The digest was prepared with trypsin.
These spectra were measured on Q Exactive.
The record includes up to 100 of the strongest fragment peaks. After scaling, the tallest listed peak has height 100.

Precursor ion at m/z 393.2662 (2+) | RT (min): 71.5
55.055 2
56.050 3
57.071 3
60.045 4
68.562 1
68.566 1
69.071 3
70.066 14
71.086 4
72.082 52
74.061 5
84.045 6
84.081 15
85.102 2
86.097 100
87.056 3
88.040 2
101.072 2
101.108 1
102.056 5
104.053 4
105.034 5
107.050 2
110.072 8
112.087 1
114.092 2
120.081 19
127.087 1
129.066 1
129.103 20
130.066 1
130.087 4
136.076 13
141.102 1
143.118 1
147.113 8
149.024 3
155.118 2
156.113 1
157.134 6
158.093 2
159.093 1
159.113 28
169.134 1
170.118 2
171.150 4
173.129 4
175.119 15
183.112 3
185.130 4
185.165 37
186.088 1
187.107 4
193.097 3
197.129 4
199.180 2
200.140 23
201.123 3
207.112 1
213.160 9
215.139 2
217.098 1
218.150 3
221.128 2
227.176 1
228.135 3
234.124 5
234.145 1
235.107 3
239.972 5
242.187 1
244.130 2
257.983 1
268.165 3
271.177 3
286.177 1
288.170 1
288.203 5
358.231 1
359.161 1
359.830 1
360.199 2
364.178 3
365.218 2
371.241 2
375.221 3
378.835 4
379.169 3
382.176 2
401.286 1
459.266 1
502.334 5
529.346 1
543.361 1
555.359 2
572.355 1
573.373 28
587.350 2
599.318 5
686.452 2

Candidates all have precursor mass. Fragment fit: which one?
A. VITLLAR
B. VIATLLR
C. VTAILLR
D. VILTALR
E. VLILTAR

VIATLLR, listed as B.

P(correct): 98%
Fragment annotation:
Imm-V: 72.082
Imm-T: 74.061
Imm-L/I: 86.097
Imm-R-NH3: 112.087
int(IA-CO): 157.134
y1-NH3: 158.093
y1: 175.119
int(IA): 185.130
a2: 185.165
int(TL-H2O): 197.129
int(LL-CO): 199.180
b2: 213.160
int(TL): 215.139
int(LL): 227.176
int(IAT-H2O): 268.165
y2-NH3: 271.177
int(IAT): 286.177
y2: 288.203
y3: 401.286
y4: 502.334
y5-H2O: 555.359
y5: 573.373
y6: 686.452